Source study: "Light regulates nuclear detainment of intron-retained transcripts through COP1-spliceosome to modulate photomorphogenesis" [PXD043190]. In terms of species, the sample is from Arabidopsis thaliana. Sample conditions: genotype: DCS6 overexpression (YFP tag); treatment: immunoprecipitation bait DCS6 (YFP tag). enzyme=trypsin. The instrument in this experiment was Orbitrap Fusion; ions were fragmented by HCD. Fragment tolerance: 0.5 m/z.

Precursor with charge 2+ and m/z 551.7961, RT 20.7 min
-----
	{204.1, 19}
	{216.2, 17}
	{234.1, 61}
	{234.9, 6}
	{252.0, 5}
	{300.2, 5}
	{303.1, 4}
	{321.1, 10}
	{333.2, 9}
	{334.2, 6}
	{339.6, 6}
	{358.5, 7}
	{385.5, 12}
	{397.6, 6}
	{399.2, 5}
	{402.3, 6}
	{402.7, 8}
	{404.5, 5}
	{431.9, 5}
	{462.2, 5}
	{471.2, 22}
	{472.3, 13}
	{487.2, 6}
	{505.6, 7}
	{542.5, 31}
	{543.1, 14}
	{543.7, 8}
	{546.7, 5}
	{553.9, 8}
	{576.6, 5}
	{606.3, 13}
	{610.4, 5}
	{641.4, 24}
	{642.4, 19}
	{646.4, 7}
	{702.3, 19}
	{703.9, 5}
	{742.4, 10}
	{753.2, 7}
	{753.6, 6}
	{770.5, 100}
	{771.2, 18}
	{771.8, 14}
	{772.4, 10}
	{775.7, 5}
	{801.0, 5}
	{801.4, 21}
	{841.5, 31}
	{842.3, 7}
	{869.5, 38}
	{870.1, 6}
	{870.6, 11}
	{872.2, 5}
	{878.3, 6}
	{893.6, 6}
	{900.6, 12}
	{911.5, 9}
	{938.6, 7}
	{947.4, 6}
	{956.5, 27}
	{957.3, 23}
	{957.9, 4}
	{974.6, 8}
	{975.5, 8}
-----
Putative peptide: RAAGDAVEVSK (0.99)
Elemental formula: C45H79N15O17
Theoretical neutral mass: 1101.5778 Da
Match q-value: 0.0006
Source protein: Mitochondrial import receptor subunit TOM9-2 (TOM9-2, Q9FNC9)
Organism: Arabidopsis thaliana
Residues the ladder does not order: R1-A3, G4-D5, A6-V7
Interpreted peaks: b8 at 770.5 | y2 at 234.1 | b9 at 869.5 | b10 at 956.5 | b7 at 641.4 | b5 at 471.2 | y2-H2O at 216.2 | a8 at 742.4 | b7^2 at 321.1 | y3 at 333.2 | y8^2 at 402.7 | b10-H2O at 938.6 | y4 at 462.2